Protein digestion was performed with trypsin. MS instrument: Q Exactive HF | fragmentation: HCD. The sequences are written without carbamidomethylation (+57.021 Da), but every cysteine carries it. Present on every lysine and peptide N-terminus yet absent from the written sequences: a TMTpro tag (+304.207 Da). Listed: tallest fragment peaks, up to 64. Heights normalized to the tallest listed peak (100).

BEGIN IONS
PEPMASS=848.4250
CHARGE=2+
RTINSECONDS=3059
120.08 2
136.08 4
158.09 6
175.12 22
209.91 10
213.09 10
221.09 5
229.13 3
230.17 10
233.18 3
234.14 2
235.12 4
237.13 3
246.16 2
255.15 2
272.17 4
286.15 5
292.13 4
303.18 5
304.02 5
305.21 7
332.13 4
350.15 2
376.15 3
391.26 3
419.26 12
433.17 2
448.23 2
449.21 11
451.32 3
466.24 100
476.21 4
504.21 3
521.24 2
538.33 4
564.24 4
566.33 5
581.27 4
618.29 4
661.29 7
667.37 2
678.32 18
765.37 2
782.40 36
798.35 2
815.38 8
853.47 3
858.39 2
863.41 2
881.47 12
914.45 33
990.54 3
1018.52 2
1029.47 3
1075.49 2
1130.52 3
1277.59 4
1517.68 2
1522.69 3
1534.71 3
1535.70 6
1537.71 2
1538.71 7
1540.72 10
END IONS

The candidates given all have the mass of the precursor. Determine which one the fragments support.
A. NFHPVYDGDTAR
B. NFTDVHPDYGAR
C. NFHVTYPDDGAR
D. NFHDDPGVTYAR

Answer: B
Match counts for b and y ions: 6 for A, 17 for B, 7 for C and 6 for D.

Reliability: 0.99
Interpreted peaks: y4 466.24 | b4 782.40 | y8 914.45 | y1 175.12 | y6 678.32 | b5 881.47 | b1 419.26 | y4-NH3 449.21 | internal-PD 213.09 | y7 815.38 | y6-NH3 661.29 | intact tag 305.21 | y1-NH3 158.09 | y3 303.18 | internal-YG 221.09 | y3-NH3 286.15 | b2 566.33 | y5-NH3 564.24 | a2 538.33 | y11 1277.59 | internal-YGA 292.13 | imm(Y) 136.08 | internal-HP 235.12 | y5 581.27 | y10 1130.52 | a6 990.54 | internal-VH 237.13 | y2-NH3 229.13 | internal-PDY 376.15 | internal-PDYGA 504.21 | a5 853.47 | a1 391.26 | y9 1029.47 | b6 1018.52 | internal-PDYG 433.17 | y7-NH3 798.35 | b3 667.37 | b4-NH3 765.37 | y4-H2O 448.23 | internal-HPD 350.15 | y2 246.16 | imm(F) 120.08